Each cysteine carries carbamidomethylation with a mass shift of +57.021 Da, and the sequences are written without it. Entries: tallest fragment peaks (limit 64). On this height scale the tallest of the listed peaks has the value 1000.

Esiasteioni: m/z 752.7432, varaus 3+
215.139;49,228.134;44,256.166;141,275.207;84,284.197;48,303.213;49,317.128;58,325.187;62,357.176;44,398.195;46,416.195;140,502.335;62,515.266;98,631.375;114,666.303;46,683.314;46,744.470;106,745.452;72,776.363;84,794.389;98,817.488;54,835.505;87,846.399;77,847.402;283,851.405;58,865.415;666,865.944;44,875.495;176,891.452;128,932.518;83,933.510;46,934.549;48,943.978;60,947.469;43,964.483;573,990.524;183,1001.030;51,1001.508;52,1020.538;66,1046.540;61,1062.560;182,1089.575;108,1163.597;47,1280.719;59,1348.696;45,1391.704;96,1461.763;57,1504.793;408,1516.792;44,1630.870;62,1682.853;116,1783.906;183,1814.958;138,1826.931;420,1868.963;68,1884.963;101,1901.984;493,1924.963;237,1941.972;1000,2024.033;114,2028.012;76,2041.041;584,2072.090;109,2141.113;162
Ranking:
1. LAAVSGQLTQLQHIIYMGNAK	90%
Elemental formula: C100H166N28O29S
Precursor error: -0.8 ppm
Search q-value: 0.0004
Observed mass: 2255.208 Da
Order not fixed by the main ion series: L1-A2, G6-L8, T9-Q12, H13-I15, Y16-K21
Matched peaks:
683.314,y6
1046.540,y9
1516.792,y13
1814.958,y16
1901.984,y17
1001.030,y18 2+
2072.090,y19
256.166,b3
515.266,y9-NH3 2+
1884.963,y17-NH3

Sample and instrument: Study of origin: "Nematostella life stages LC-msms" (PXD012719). Sample species: Nematostella vectensis. The peptides come from proteins digested with trypsin. Instrument used: Q Exactive. These are deconvoluted peaks, so an ion of higher charge, the precursor included, can appear at its 1+ m/z.